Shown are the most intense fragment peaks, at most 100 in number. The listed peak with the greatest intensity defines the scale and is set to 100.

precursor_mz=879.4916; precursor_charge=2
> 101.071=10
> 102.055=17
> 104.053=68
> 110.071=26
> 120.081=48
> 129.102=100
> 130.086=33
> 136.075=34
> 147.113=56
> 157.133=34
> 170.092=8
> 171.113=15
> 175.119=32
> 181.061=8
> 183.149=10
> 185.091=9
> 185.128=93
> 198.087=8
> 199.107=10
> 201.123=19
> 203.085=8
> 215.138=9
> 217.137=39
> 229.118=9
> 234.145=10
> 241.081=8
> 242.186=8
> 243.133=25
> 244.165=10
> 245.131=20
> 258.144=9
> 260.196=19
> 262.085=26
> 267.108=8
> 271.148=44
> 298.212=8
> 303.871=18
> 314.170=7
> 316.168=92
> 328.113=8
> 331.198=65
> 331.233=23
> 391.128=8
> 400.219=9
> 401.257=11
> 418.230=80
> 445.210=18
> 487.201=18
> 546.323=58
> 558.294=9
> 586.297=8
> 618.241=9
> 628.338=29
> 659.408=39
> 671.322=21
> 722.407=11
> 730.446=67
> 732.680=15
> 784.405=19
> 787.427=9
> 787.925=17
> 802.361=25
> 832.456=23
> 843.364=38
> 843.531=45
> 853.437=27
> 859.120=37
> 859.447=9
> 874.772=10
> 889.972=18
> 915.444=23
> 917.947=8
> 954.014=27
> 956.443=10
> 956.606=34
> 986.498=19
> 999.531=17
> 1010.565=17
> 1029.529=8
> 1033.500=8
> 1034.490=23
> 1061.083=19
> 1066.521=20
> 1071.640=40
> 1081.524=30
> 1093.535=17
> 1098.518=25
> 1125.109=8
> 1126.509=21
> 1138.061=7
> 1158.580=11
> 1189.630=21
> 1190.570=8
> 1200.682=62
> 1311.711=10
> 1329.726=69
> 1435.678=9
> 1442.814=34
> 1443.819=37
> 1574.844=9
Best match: LAMLEEDLLALKSPSK [99%]
Elemental formula: C78H136N18O25S | Calculated monoisotopic mass: 1756.9645 Da | Explained intensity: 58% | Bond coverage: 14 of 15 | Protein match: 3-hydroxyisobutyryl-CoA hydrolase, mitochondrial (HIBCH, Q6NVY1) | Residues: 222-237 | Taxon: Homo sapiens | Neutral mass: 1756.969 Da
Marked peaks:
147.113: y1 +K
234.145: y2 +S
331.198: y3 +P
418.230: y4 +S
546.323: y5 +K
659.408: y6 +L
730.446: y7 +A
843.531: y8 +L
956.606: y9 +L
1071.640: y10 +D
1200.682: y11 +E
1329.726: y12 +E
1442.814: y13 +L
787.427: y14 2+ +M
185.128: b2 +LA
316.168: b3 +M
558.294: b5 +LE
802.361: b7 +ED
915.444: b8 +L
129.102: y1-H2O
130.086: y1-NH3
314.170: y3-NH3
400.219: y4-H2O
1311.711: y12-H2O
157.133: a2
185.091: internal SP
201.123: internal DL-CO
203.085: internal AM
215.138: internal LE-CO
217.137: internal ML-CO
229.118: internal DL
242.186: internal LK
243.133: internal LE
245.131: internal ML
298.212: internal LLA
445.210: internal AMLE
487.201: internal LEED
102.055: E immonium
104.053: M immonium
787.925: y14 2+ 13C
1443.819: y13 13C

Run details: Organism(s): Homo sapiens. Tissue homogenized, TCA precipitated, reduced/alkylated, Lys-C/trypsin in-solution digest, C18 SepPak desalting, high-pH reversed-phase prefractionation into 12 fractions; nano-LC C18 1 h gradient, Q Exactive HF, positive ESI, data-dependent Top12 HCD. Sample conditions: material: right atrium biopsy; clinical group: mitral valve regurgitation; fraction: 1. The protein sample was treated with trypsin for digestion. Fragmentation = HCD.